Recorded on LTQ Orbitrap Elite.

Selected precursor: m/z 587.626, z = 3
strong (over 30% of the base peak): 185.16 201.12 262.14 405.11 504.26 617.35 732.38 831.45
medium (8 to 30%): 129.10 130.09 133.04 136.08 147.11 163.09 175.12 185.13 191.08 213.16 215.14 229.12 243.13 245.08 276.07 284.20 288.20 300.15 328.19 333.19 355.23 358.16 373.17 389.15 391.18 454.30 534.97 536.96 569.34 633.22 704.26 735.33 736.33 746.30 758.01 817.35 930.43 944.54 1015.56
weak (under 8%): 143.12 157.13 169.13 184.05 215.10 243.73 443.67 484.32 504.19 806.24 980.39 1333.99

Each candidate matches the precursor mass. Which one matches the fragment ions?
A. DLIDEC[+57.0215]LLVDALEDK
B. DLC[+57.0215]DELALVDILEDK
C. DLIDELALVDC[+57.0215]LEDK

(B)

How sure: almost certain
Peaks accounted for: 147.11: y1; 262.14: y2; 391.18: y3; 504.26: y4; 617.35: y5; 732.38: y6; 831.45: y7; 944.54: y8; 1015.56: y9; 229.12: b2; 389.15: b3; 504.19: b4; 633.22: b5; 746.30: b6; 817.35: b7; 930.43: b8; 129.10: y1-H2O; 130.09: y1-NH3; 373.17: y3-H2O; 201.12: a2; 157.13: internal-LA-CO; 185.13: internal-LA; 185.16: internal-LV-CO; 213.16: internal-LV; 215.10: internal-VD; 215.14: internal-EL-CO; 243.13: internal-EL; 245.08: internal-DE; 276.07: internal-C[+57.0215]D; 284.20: internal-ALV; 328.19: internal-LVD; 358.16: internal-DEL; 405.11: internal-C[+57.0215]DE; 133.04: imm C(cam)